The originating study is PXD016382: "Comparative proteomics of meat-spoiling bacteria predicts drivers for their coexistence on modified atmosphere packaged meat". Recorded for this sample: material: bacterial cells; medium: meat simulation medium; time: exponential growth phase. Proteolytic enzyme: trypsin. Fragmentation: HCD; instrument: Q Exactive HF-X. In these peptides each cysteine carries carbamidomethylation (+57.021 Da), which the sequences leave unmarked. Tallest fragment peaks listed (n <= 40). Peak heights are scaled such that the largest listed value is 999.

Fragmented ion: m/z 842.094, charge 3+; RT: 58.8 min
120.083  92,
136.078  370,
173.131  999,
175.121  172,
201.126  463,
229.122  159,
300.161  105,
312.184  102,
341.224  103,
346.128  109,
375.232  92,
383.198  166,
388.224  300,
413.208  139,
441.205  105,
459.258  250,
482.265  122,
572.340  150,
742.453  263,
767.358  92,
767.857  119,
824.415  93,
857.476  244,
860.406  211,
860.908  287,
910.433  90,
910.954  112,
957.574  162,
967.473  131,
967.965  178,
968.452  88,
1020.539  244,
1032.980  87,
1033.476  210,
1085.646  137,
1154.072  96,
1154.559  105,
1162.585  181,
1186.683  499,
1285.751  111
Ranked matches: {"TVENFLTHVENGYYDGLIFHR": "90%"}
Molecular formula: C116H166N30O34; Calculated monoisotopic mass: 2523.2183 Da; Backbone bonds with an ion: 9 of 20; Protein match: Peptidyl-prolyl cis-trans isomerase (BTBSAS_220004, A0A1D2LSK3); Neutral mass: 2523.260 Da
Fragment annotation: {"175.12": "y1 +R", "312.18": "y2 +H", "459.26": "y3 +F", "572.34": "y4 +I", "742.45": "y6 +GL", "857.48": "y7 +D", "1020.54": "y8 +Y", "910.95": "y15^2", "1162.59": "y19^2", "201.13": "b2 +TV", "1154.07": "y19-NH3^2", "967.97": "b17-H2O^2", "968.45": "b17-NH3^2", "173.13": "a2", "229.12": "int(VE)", "120.08": "F immonium", "136.08": "Y immonium"}